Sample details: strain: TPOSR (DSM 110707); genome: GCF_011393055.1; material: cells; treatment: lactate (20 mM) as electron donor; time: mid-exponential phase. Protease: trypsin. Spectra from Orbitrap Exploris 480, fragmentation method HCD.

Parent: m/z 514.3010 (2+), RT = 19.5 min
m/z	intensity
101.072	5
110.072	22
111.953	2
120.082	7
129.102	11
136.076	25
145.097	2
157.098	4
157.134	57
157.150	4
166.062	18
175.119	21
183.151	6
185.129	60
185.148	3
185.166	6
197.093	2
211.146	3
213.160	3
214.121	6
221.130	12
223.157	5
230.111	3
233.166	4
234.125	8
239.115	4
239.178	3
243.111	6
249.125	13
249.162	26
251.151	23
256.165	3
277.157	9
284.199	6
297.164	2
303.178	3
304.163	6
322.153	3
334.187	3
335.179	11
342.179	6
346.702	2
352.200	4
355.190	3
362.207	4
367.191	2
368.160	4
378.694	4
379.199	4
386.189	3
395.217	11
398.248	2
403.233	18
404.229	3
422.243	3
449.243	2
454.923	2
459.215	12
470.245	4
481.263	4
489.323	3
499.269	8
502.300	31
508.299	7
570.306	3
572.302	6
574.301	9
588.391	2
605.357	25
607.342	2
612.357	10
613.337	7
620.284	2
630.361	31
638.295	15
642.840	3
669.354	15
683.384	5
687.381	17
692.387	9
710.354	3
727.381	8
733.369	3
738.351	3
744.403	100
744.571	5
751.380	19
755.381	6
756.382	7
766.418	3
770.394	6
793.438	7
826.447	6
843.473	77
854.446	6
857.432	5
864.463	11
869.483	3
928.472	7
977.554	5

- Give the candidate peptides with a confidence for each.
  ALVNQVVER [99%]

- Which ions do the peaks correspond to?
  101.072 immonium Q
157.134 a2
175.119 y1
185.129 b2
185.166 int LV-CO
213.160 int LV
214.121 int VN
243.111 int NQ
284.199 b3
304.163 y2
342.179 int VNQ
398.248 b4
403.233 y3
422.243 y7^2+
502.300 y4
612.357 y5-H2O
613.337 y5-NH3
630.361 y5
727.381 y6-NH3
744.403 y6
826.447 y7-NH3
843.473 y7
Another precursor seems to contribute: IHTFIATSPIHM(ox)R, 3+, precursor 513.94. Ions: b2 251.151, b3 352.200, y3 459.215, b4 499.269, y4 572.302, y5 669.354, y6 756.382, y7 857.432, y8 928.472